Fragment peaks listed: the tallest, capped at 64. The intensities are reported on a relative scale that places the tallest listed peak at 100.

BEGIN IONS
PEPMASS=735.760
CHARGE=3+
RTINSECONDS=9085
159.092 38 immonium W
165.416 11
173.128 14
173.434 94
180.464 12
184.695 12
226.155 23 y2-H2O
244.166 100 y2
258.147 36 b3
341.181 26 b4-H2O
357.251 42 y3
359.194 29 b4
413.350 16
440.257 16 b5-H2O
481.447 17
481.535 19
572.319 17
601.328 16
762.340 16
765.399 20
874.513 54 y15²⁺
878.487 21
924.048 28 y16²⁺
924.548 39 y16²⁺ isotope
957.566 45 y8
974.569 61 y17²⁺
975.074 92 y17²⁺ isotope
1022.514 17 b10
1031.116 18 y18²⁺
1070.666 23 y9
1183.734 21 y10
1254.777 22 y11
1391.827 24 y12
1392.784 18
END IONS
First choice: SGLTVDQLHAILSTWLILPK
Posterior probability: 99%
PTMs: none
Share of listed intensity explained: 71%
Bond coverage: 11 of 19
Species: Mus musculus
Observed mass: 2204.258 Da
Order not shown by the fragments: S1-G2, D6-L8, S13-I17, P19-K20

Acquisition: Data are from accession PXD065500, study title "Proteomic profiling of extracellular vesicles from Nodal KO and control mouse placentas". Taxonomy: Mus musculus. Sample conditions: material: placental extracellular vesicles; time: embryonic day 10.5; extract: size exclusion chromatography EVs, gel band. Digested with trypsin. What were the spectra measured on? Orbitrap Fusion.